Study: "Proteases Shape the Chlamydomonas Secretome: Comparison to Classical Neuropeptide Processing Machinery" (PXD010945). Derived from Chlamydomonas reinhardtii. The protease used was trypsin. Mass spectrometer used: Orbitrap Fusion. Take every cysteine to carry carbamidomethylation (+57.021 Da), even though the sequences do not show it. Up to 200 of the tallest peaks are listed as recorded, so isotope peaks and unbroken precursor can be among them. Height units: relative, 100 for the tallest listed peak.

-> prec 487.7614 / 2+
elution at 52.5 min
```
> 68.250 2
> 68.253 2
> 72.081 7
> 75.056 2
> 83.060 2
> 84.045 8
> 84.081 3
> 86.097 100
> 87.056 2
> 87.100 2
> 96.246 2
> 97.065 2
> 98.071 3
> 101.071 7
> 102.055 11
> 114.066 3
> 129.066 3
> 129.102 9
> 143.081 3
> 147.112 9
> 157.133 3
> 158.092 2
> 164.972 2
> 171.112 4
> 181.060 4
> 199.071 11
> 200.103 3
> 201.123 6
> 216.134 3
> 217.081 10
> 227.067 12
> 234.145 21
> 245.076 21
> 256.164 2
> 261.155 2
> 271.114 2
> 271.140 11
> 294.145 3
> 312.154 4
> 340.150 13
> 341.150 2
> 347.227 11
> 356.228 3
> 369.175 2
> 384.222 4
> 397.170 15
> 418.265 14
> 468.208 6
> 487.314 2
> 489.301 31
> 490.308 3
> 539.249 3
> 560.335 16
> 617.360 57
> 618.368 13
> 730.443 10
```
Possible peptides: {"EDLGAAALSK": "high, 99%"}
Modified residues: none
Formula: C41H71N11O16
Precursor error: +0.2 ppm
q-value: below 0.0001
Protein match: H/ACA ribonucleoprotein complex subunit 2 (CHLRE_16g690500v5, A8JB67)
Measured neutral mass: 973.508 Da
Order taken from the database: E1-D2
What each peak is:
86.097 → imm(L/I)
617.360 → y7
245.076 → b2
234.145 → y2
560.335 → y6
397.170 → b4-H2O
418.265 → y4
340.150 → b3-H2O
618.368 → y7 M+1
227.067 → b2-H2O
102.055 → a1
347.227 → y3
271.140 → internal-GAAA
217.081 → a2
730.443 → y8
129.102 → y1-H2O
147.112 → y1
84.045 → imm(E-H2O)
101.071 → internal-GA-CO
468.208 → b5-H2O
201.123 → internal-LS
171.112 → internal-LG
539.249 → b6-H2O
216.134 → y2-H2O
129.066 → internal-GA
84.081 → imm(K-NH3)
143.081 → internal-AA
200.103 → internal-GAA
341.150 → b3-H2O M+1
87.100 → imm(L/I) M+1
256.164 → internal-AAL